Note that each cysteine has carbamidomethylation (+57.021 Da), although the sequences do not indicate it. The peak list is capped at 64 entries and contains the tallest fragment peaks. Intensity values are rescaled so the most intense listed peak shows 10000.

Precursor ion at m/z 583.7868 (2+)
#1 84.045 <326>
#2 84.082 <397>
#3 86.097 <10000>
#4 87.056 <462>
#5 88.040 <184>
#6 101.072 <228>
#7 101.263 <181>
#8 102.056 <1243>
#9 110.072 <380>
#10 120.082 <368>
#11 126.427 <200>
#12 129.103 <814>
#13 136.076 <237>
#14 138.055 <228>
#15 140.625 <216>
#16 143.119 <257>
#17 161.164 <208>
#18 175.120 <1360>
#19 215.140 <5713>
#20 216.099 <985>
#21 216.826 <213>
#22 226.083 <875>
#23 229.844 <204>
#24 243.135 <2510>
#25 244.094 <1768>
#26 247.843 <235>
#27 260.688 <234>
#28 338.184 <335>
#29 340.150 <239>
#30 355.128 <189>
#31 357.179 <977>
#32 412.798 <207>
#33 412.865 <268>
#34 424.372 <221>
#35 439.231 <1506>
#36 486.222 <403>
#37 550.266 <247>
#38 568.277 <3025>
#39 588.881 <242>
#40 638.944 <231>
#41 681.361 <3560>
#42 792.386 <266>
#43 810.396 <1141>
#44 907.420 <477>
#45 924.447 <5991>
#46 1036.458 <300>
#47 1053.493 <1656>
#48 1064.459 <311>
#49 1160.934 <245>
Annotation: none
ID: no confident match
Observed mass: 1165.559 Da

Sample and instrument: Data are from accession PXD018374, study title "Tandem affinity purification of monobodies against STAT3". Organism of origin: Homo sapiens. Mass spectrometer used: Q Exactive.